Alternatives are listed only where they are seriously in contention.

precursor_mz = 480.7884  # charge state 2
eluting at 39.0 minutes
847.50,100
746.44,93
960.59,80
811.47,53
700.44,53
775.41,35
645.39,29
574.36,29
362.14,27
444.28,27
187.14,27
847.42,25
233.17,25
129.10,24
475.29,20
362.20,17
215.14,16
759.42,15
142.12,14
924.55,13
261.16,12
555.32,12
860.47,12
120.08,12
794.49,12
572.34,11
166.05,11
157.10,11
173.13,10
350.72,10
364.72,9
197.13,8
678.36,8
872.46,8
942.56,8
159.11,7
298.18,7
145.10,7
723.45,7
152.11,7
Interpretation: LTTAVITNK
Assignment confidence: 0.99
Lower-ranked matches: none
PTMs: none; Calculated mass: 959.5651 Da; Precursor mass error: -3.0 ppm; Explained intensity: 32%; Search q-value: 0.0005; Protein: Eukaryotic translation initiation factor 3 subunit E (EIF3E, P60228); Position in protein: 257-265; Species: Homo sapiens; Residues the ladder does not order: L1-T2, N8-K9
Annotation: y(7) 746.44; y(6) 645.39; y(5) 574.36; a(2) 187.14; y(1)-H2O 129.10; y(4) 475.29; y(3) 362.20; b(2) 215.14; y(2) 261.16; y(7)-H2O 2+ 364.72; b(2)-H2O 197.13; b(3)-H2O 298.18
Probably mixed in: VTVRPGLAM(ox)/2 at m/z 480.27, with y(1) 166.05; b(7) 723.45; y(7) 759.42; b(8) 794.49; y(8) 860.47

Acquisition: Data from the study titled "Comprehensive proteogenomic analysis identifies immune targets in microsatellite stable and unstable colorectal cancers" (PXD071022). Sample origin: Homo sapiens. Sample conditions: material: primary tumor tissue (colon); clinical group: gastrointestinal stromal tumor; extract: HLA class I peptides (W6/32 immunoprecipitation). Take into account that no protease digestion was applied to these peptides. Recorded on Orbitrap Ascend.